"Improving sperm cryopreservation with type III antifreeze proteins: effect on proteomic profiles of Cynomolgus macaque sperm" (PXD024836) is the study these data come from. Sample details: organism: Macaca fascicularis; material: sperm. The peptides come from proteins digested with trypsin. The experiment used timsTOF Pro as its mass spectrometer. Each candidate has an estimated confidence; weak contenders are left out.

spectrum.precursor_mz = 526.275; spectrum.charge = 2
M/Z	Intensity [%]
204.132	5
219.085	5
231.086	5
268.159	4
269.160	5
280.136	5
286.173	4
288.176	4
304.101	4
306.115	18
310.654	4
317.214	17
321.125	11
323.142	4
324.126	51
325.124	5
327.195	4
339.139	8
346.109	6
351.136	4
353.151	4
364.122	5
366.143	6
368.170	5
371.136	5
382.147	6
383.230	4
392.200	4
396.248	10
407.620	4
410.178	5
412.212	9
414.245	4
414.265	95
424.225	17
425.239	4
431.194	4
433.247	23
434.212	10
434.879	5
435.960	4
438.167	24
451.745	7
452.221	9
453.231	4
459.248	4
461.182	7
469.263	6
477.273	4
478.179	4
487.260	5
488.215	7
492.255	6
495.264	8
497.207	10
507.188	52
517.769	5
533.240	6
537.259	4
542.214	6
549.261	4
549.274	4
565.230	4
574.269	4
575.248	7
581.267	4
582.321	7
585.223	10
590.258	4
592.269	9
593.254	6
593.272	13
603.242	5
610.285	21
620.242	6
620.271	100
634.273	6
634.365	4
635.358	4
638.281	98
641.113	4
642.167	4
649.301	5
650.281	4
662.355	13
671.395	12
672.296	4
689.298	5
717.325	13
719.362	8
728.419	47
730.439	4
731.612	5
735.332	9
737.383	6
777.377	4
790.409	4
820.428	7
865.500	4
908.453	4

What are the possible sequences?
DAHGGSIPLGK
Confidence in the match: 0.99

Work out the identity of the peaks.
mz,ion
204.132,y2
306.115,b3-H2O
317.214,y3
323.142,int(AHGG)
324.126,b3
327.195,y7-H2O++
339.139,int(HGGS)
368.170,b8++
414.265,y4
433.247,y9++
438.167,b5
507.188,b6-H2O
610.285,a7
620.271,b7-H2O
638.281,b7
671.395,y7
717.325,b8-H2O
728.419,y8
735.332,b8

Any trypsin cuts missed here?
It has none.